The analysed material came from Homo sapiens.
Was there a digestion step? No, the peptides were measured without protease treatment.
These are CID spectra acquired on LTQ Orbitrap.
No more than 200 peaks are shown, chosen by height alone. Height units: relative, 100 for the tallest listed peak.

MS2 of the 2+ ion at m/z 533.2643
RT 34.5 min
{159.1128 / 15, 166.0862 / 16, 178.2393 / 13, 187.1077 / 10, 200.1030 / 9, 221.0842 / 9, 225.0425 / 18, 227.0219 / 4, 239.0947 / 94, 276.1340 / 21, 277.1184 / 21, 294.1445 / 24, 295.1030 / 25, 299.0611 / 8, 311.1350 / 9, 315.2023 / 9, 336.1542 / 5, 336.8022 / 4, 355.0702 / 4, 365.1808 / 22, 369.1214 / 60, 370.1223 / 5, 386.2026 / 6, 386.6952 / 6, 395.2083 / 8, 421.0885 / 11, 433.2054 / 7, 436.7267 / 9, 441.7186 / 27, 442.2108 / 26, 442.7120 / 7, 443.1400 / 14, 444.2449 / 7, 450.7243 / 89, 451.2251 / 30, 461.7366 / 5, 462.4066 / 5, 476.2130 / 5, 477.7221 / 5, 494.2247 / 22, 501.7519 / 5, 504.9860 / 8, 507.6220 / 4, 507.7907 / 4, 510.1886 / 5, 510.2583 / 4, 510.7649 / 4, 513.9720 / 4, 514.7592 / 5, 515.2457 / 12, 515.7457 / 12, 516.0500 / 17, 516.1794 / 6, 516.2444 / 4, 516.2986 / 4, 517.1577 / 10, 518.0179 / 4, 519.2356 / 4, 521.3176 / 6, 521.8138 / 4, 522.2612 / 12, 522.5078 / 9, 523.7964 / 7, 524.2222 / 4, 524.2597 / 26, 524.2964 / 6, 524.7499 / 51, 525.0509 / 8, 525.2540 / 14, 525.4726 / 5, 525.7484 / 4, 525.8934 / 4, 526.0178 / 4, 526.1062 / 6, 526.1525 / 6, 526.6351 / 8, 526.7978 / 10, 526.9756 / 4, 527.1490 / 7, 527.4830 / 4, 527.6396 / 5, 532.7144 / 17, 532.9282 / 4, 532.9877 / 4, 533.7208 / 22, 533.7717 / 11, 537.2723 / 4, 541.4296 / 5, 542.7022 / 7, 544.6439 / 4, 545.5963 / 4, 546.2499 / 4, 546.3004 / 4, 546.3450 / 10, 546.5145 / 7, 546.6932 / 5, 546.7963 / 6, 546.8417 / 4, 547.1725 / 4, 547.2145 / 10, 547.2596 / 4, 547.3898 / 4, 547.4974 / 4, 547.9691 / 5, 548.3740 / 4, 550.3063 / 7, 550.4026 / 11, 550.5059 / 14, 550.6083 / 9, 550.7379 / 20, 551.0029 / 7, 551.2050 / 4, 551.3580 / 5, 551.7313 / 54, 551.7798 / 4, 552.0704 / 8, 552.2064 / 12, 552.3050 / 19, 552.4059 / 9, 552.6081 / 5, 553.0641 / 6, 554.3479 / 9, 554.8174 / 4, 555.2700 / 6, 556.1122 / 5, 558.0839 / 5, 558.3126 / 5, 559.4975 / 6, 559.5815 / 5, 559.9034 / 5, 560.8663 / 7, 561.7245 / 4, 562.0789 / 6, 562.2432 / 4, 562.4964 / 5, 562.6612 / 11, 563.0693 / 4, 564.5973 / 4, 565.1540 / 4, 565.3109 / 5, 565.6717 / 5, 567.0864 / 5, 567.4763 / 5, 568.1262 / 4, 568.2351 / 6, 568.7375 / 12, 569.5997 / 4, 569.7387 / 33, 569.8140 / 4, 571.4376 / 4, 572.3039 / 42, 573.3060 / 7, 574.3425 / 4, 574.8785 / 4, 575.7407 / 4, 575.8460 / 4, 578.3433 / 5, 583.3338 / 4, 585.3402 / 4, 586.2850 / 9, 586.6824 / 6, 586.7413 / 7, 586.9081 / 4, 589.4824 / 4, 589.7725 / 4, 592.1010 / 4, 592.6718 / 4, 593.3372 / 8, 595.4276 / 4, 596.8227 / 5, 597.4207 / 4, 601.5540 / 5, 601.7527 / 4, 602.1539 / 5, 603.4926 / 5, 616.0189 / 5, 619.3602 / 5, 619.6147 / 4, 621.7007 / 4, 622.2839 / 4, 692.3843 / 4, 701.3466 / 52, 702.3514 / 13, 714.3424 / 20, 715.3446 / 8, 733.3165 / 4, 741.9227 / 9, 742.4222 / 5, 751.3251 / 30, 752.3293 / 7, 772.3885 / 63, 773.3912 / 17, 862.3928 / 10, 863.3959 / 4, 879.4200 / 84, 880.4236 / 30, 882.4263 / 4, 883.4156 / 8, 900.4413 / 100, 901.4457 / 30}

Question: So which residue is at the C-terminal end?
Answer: F, that is, phenylalanine.

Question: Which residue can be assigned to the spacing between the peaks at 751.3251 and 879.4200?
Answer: Delta = 128.0949; match: lysine (K) (residue mass 128.0950).

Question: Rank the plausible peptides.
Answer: SVKEQEAQF
Probability correct: 0.99

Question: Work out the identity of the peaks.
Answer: 900.4413 b8, 450.7243 b8 2+, 879.4200 y7, 772.3885 b7, 701.3466 b6, 524.7499 parent-NH3 2+, 572.3039 b5, 880.4236 y7 isotope, 451.2251 b8 2+ isotope, 901.4457 b8 isotope, 751.3251 y6, 441.7186 b8-H2O 2+, 442.2108 b8-NH3 2+, 524.2597 parent-H2O 2+, 294.1445 y2, 365.1808 y3, 494.2247 y4, 277.1184 y2-NH3, 276.1340 y2-H2O, 773.3912 b7 isotope, 166.0862 y1, 159.1128 a2, 525.2540 parent-NH3 2+ isotope, 702.3514 b6 isotope, 515.2457 internal KEQE, 187.1077 b2, 862.3928 y7-NH3, 315.2023 b3, 200.1030 internal AQ, 883.4156 b8-NH3, 444.2449 b4, 752.3293 y6 isotope, 442.7120 b8-NH3 2+ isotope, 573.3060 b5 isotope, 386.2026 internal KEQ, 386.6952 b7 2+, 476.2130 y4-H2O, 622.2839 y5, 882.4263 b8-H2O, 733.3165 y6-H2O, 863.3959 y7-NH3 isotope

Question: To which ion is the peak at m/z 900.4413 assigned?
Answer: For m/z 900.4413, the assignment is b8: the first 8 residues (SVKEQEAQ), charge 1+.